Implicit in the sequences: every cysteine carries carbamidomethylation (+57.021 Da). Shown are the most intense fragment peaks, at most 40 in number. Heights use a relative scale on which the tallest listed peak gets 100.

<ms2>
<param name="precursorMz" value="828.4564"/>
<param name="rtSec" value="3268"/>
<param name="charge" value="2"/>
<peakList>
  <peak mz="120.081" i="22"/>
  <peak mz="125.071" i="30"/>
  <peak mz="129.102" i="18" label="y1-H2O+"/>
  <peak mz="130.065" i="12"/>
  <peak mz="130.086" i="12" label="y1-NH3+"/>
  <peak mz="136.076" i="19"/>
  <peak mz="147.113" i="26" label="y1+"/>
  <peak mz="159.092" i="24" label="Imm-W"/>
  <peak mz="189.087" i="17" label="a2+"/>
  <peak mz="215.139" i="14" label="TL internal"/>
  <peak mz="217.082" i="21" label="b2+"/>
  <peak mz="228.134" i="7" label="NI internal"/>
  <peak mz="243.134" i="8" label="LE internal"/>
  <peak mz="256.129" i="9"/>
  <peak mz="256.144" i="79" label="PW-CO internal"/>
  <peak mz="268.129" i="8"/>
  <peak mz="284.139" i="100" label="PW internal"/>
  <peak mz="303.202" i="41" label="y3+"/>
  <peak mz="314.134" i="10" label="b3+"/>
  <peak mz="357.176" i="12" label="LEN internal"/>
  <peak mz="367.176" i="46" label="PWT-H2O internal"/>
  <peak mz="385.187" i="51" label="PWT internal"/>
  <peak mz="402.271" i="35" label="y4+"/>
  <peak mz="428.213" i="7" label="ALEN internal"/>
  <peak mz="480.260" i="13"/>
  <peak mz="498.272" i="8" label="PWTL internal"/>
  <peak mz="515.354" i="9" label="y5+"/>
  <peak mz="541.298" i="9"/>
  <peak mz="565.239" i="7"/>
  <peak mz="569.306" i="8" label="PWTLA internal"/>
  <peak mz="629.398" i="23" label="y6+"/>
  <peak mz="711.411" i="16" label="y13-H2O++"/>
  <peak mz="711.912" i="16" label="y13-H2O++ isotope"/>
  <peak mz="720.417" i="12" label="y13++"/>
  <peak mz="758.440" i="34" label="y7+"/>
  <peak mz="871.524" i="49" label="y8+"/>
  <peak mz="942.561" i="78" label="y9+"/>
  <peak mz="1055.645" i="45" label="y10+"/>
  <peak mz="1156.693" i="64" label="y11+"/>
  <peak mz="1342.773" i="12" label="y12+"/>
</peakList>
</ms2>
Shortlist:
- SEPWTLALENIVGVK (prob. 0.99)
Calculated mass: 1654.8930 Da; Explained intensity: 88%; Backbone bonds with an ion: 12 of 14; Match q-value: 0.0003

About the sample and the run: Proteolysis was carried out with trypsin. The fragmentation method was HCD, and the measurements were made on Q Exactive.